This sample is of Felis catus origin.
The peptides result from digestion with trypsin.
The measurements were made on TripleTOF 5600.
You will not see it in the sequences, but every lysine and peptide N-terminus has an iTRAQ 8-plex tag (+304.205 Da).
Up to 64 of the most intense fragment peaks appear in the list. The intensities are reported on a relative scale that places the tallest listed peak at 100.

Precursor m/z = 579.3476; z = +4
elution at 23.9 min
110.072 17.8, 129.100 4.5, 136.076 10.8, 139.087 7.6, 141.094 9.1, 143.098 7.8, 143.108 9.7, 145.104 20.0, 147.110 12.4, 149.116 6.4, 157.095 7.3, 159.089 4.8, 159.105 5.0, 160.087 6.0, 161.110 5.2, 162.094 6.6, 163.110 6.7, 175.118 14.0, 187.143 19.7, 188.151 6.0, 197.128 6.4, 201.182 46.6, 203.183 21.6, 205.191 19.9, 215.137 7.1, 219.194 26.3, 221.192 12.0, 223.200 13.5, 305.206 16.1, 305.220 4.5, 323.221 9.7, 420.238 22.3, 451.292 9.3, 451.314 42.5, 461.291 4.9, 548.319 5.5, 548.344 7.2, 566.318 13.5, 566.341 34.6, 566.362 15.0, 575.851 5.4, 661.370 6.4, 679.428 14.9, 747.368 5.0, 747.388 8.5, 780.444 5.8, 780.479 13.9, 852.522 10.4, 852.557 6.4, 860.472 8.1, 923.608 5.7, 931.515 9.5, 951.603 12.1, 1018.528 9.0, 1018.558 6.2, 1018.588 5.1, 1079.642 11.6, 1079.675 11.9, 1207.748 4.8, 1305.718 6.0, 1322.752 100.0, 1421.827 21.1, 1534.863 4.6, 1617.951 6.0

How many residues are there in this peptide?
It contains 13 residues.

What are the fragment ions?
{"451.314": "y1 +K", "566.341": "y2 +D", "679.428": "y3 +I", "780.479": "y4 +T", "420.238": "b1 +D", "852.557": "b2 +K", "951.603": "b3 +V", "1079.675": "b4 +Q", "575.851": "b5²⁺ +A", "1207.748": "b6 +G", "1322.752": "b7 +D", "1421.827": "b8 +V", "548.344": "y2-H2O", "1305.718": "b7-NH3", "1617.951": "b10-H2O", "923.608": "a3"}

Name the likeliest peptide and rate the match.
DKVQAGDVITIDK
Match confidence: very high, 99%